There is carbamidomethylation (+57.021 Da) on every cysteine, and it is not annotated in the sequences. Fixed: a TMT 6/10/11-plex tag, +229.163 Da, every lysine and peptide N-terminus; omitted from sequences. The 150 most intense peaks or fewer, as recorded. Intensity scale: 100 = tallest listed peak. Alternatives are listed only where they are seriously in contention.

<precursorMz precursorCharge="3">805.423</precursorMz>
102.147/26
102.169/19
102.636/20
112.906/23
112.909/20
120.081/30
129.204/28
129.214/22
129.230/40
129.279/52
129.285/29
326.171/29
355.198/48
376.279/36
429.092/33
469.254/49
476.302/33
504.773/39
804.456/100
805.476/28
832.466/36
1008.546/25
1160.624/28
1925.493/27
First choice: LHDNVEAVFQEAAEVALSSR (low, 60%)
Peak labels: 120.08 is imm. F, 355.20 is b4^2, 469.25 is b6^2, 504.77 is b7^2, 832.47 is y8, 1008.55 is b7

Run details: organism=Rattus norvegicus. Experimental condition: strain: INS-1E; material: cell lysate; medium: Krebs-Ringer bicarbonate HEPES buffer; multiplexed conditions: high glucose 16.7 mM and low glucose 2.5 mM at 5, 30 and 60 min. The protease here was trypsin. Instrument used: LTQ Orbitrap Elite.